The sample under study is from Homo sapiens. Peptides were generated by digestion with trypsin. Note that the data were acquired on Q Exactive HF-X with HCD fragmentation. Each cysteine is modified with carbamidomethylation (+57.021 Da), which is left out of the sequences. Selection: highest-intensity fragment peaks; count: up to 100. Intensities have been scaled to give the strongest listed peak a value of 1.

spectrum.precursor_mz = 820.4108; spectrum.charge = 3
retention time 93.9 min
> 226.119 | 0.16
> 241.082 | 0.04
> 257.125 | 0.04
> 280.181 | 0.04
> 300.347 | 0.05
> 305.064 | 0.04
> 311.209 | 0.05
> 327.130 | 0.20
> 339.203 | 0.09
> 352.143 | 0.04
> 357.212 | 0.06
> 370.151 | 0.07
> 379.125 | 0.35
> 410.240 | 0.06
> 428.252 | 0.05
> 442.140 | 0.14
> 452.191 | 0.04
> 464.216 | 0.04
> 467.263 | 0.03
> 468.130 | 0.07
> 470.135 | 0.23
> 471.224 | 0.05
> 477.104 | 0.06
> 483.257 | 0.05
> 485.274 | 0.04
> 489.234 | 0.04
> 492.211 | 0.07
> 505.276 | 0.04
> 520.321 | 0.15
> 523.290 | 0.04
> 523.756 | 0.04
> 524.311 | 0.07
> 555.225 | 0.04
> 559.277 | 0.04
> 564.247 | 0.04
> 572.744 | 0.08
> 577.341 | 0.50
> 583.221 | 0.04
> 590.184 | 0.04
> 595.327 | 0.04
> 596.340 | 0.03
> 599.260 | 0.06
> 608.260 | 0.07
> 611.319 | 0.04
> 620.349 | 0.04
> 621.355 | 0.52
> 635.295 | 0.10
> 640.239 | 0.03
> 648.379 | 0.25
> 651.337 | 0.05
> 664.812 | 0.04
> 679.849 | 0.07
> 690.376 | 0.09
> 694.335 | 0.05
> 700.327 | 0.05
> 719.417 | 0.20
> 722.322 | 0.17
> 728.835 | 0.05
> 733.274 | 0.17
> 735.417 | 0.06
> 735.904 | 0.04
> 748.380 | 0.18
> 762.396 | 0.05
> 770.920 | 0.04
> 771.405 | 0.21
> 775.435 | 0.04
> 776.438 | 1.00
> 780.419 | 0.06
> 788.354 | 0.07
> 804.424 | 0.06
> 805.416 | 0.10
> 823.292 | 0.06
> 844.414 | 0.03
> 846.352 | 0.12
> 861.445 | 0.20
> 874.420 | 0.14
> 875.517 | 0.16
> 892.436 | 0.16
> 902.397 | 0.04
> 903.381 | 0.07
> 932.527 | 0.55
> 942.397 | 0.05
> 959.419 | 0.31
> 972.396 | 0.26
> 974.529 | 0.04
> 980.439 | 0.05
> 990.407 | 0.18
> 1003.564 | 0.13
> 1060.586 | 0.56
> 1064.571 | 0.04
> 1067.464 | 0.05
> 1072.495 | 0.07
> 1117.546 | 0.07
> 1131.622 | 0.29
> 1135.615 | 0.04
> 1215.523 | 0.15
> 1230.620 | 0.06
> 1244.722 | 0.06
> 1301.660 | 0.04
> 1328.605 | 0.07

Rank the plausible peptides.
HS[+79.9663]YPPALGSPGALAGAGVGAAGPLER[+6.0201]
Match confidence: confident, 99%

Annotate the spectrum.
PGA internal = 226.119 | AGAG internal = 257.125 | b2 = 305.064 | PALG internal = 339.203 | b3-H3PO4 = 370.151 | PGALA internal = 410.240 | b8^2 = 452.191 | PGALAG internal = 467.263 | b3 = 468.130 | y4 = 520.321 | PPALGS internal = 523.290 | b11-H3PO4^2 = 523.756 | b12-H3PO4^2 = 559.277 | b5-H3PO4 = 564.247 | b11^2 = 572.744 | y5 = 577.341 | b12-H2O^2 = 599.260 | b12^2 = 608.260 | b6-H3PO4 = 635.295 | y6 = 648.379 | b14-H3PO4^2 = 651.337 | b13^2 = 664.812 | b15-H3PO4^2 = 679.849 | b14^2 = 700.327 | y7 = 719.417 | b15^2 = 728.835 | b6 = 733.274 | y17^2 = 735.417 | b7-H3PO4 = 748.380 | y8 = 776.438 | b7 = 846.352 | y9 = 875.517 | b9-H3PO4 = 892.436 | b8 = 903.381 | y10 = 932.527 | b9-H2O = 972.396 | b9 = 990.407 | y11 = 1003.564 | y12 = 1060.586 | b12-H3PO4 = 1117.546 | y13 = 1131.622 | b12 = 1215.523 | b13-H3PO4 = 1230.620 | y14 = 1244.722 | b14-H3PO4 = 1301.660 | b13 = 1328.605

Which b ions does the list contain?
b2, b3, b6, b7, b8, b9, b11, b12, b13, b14 and b15.

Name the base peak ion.
m/z 776.438 is y8: the last 8 residues (GAAGPLER), charge 1+.

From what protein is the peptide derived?
LIM domain-containing protein ajuba (AJUBA, Q96IF1), residues 229 to 254.

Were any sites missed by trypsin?
No missed cleavages.